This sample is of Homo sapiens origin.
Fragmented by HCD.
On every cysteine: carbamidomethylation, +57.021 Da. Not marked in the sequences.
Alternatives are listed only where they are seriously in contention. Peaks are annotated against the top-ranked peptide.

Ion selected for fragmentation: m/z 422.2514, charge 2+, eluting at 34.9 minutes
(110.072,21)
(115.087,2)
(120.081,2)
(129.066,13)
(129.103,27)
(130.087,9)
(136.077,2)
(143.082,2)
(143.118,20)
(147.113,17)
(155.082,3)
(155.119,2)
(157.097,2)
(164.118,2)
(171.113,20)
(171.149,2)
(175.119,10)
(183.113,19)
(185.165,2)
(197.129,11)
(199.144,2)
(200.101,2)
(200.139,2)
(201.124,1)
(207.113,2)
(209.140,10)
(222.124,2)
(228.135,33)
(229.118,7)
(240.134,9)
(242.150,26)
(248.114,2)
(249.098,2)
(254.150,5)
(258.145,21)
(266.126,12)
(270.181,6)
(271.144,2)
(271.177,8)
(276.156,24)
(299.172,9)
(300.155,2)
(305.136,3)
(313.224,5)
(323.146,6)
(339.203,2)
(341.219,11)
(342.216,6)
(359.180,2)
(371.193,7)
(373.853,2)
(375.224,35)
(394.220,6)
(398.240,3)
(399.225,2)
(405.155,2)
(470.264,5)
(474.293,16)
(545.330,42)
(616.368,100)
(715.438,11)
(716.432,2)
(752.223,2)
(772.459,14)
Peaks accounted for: 147.113: y1+ +K, 276.156: y2+ +E, 375.224: y3+ +V, 474.293: y4+ +V, 545.330: y5+ +A, 616.368: y6+ +A, 715.438: y7+ +V, 772.459: y8+ +G, 129.066: b2+ +AG, 228.135: b3+ +V, 299.172: b4+ +A, 129.103: y1-H2O+, 130.087: y1-NH3+, 258.145: y2-H2O+, 200.139: a3+, 271.177: a4+, 115.087: internal AA-CO, 143.082: internal AA, 143.118: internal VA-CO, 157.097: internal GV, 171.113: internal VA, 171.149: internal VV-CO, 199.144: internal VV, 201.124: internal VE-CO, 229.118: internal VE, 242.150: internal VAA, 270.181: internal AVV, 341.219: internal VAAV, 399.225: internal AVVE
Best candidate: AGVAAVVEK
Reliability: almost certain
Modified residues: none | Theoretical neutral mass: 842.4862 Da | Error: +2.5 ppm | Species: Homo sapiens | Stretches of unproven order: none